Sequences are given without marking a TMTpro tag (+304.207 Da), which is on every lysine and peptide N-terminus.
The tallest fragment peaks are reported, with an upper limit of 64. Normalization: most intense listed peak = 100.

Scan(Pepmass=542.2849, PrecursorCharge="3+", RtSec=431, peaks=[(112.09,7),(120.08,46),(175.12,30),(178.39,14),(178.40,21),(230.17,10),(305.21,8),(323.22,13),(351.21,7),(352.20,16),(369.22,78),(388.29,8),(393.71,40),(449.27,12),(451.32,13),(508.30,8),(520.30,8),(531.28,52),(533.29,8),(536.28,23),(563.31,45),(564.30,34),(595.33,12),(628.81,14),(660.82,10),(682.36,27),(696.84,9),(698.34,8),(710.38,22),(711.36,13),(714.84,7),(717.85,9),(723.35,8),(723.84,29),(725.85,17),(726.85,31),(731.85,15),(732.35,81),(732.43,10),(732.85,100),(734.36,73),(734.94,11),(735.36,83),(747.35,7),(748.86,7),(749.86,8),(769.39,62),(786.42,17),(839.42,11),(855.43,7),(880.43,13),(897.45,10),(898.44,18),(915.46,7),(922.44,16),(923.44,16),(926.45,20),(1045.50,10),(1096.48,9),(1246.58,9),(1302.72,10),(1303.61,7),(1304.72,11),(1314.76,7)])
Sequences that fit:
* GSNFQ(deam)SSSRPPR, secure, 98%
Mods: deamidation on Q5 | Chemical formula: C62[13C]7H110N20[15N]2O23 | Share of listed intensity explained: 41% | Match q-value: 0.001 | Protein's organism: Saccharomyces cerevisiae | Observed mass: 1623.833 Da
Ions assigned: y3+ 369.22, y7-NH3+ 769.39, imm F 120.08, b3+ 563.31, y7++ 393.71, y1+ 175.12, y6-NH3+ 682.36, prec-H2O+++ 536.28, b4+ 710.38, b6+ 926.45, y8-NH3+ 898.44, y7+ 786.42, y3-NH3+ 352.20, b9++ 628.81, b2+ 449.27, y5-NH3+ 595.33, b5+ 839.42, y8-H2O+ 897.45, y9-NH3+ 1045.50, y11-NH3+ 1246.58, intact tag 305.21, y4-NH3+ 508.30, y8+ 915.46, imm R-NH3 112.09, y3-H2O+ 351.21

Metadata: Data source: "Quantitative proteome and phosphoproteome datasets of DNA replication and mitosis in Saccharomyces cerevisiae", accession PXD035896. Source species: Saccharomyces cerevisiae. Conditions of this sample: strain: W303; material: cells; genotype: wild type; medium: YEPD (yeast extract, peptone, glucose); method: TMT isobaric labelling. enzyme=trypsin. How were the ions fragmented? By HCD.